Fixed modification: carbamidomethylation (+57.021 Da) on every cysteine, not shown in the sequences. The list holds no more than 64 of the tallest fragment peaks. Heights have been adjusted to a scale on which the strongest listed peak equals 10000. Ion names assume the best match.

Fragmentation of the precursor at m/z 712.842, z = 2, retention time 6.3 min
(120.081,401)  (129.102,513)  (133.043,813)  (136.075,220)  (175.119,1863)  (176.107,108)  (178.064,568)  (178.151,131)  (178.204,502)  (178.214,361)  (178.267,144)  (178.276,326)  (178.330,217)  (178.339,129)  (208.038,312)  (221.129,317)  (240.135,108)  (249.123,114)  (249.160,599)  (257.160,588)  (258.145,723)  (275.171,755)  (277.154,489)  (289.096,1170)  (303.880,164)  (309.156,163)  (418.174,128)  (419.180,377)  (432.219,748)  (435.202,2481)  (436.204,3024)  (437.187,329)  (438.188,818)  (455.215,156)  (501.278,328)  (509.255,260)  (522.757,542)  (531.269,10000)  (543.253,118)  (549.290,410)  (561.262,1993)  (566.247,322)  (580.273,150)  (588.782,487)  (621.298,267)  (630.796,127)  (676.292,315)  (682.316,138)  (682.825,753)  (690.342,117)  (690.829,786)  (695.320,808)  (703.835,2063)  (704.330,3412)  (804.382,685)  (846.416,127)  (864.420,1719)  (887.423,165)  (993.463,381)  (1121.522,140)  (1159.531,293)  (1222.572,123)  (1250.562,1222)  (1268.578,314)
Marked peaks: 120.081 F immonium, 175.119 y1, 221.129 a2, 249.123 b2, 432.219 y3, 501.278 internal DTRK, 522.757 y8-NH3++, 531.269 y8++, 543.253 y4-H2O, 561.262 y4, 580.273 y9-NH3++, 588.782 y9++, 621.298 b5, 630.796 y10-NH3++, 676.292 y5, 703.835 p-H2O++, 704.330 p-NH3++, 804.382 y6, 846.416 b7-H2O, 864.420 b7, 993.463 b8, 1121.522 b9, 1159.531 y9-NH3, 1222.572 a10, 1250.562 b10
ID: FTDTRKDEQER
Conf.: confident, 99%
Formula: C58H93N19O23
Explained intensity: 58%
Bond coverage: 8 of 10
Source protein: Elongation factor 2 (EEF2, P13639)
Species: Homo sapiens
Residues the ladder does not order: F1-T2, T4-R5

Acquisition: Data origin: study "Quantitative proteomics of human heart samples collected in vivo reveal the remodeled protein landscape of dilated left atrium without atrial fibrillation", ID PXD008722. This one is from Homo sapiens. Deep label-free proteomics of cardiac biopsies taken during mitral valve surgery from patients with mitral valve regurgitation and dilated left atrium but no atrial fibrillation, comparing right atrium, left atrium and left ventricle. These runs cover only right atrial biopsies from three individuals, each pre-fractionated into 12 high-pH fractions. Sample details: material: right atrium biopsy; clinical group: mitral valve regurgitation; fraction: 5. Digestion: trypsin. Precursors were fragmented using HCD; instrument: Q Exactive.